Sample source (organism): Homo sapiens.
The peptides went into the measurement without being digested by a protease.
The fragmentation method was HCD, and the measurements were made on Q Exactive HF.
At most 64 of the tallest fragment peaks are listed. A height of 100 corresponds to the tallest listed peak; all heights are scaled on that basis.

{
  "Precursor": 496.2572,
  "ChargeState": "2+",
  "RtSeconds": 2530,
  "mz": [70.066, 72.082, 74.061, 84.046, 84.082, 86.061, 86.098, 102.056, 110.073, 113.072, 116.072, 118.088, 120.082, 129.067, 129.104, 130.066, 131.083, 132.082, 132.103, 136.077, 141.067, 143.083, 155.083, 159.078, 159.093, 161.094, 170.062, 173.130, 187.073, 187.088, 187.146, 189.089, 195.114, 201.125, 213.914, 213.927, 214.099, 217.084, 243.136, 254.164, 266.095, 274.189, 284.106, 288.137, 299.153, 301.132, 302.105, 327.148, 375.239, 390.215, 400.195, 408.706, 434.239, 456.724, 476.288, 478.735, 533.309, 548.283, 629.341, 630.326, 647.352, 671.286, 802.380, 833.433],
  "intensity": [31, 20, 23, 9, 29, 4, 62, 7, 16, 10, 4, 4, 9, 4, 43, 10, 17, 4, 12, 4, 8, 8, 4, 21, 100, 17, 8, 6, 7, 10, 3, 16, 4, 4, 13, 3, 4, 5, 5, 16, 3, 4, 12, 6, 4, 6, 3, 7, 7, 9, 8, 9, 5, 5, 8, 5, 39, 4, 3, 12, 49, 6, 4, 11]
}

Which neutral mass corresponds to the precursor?
M = (m/z − 1.00728) × 2 = 990.500 Da.

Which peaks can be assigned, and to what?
[(118.088, "y1 +V"), (274.189, "y2 +R"), (375.239, "y3 +T"), (476.288, "y4 +T"), (533.309, "y5 +G"), (647.352, "y6 +N"), (833.433, "y7 +W"), (159.078, "b2 +GT"), (629.341, "y6-H2O"), (630.326, "y6-NH3"), (408.706, "y7-NH3²⁺"), (141.067, "b2-H2O"), (327.148, "b3-H2O"), (131.083, "a2"), (72.082, "imm(V)"), (74.061, "imm(T)"), (159.093, "imm(W)")]

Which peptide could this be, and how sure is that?
1. GTWNGTTRV - almost certain

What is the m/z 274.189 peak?
The peak at m/z 274.189 is the ion y2, which here means the last 2 residues (RV), charge 1+.

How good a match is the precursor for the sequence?
Computed m/z 496.2514, giving +11.6 ppm error.

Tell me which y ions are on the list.
y1, y2, y3, y4, y5, y6 and y7.